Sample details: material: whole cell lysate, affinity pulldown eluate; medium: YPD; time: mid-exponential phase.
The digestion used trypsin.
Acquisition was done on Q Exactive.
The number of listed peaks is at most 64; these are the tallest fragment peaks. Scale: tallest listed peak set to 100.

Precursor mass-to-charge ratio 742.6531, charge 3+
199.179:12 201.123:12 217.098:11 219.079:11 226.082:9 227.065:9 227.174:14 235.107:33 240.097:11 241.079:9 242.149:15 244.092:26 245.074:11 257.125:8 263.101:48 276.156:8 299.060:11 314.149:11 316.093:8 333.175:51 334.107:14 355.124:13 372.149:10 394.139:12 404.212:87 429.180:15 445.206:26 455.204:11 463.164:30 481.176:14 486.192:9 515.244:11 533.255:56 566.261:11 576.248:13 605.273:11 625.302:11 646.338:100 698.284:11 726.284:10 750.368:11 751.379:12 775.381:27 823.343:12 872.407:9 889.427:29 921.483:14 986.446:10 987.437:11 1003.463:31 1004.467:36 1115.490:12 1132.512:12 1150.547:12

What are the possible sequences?
FDMSLQQDEENNELEAGEK (99%)

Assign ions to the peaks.
201.123 is internal-SL | 219.079 is internal-MS | 227.065 is internal-DE-H2O | 235.107 is a2 | 242.149 is internal-LQ | 244.092 is internal-QD | 245.074 is internal-DE | 257.125 is internal-QQ | 263.101 is b2 | 276.156 is y2 | 316.093 is internal-DMS-H2O | 333.175 is y3 | 334.107 is internal-DMS | 372.149 is internal-QQD | 394.139 is b3 | 404.212 is y4 | 463.164 is b4-H2O | 481.176 is b4 | 515.244 is y5-H2O | 533.255 is y5 | 576.248 is b5-H2O | 646.338 is y6 | 775.381 is y7 | 872.407 is y8-NH3 | 889.427 is y8 | 986.446 is y9-NH3 | 1003.463 is y9 | 1004.467 is y9 isotope | 1115.490 is y10-NH3 | 1132.512 is y10

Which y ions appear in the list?
y2, y3, y4, y5, y6, y7, y8, y9 and y10.

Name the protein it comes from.
Protein RER1 (RER1, P25560), residues 86 to 104.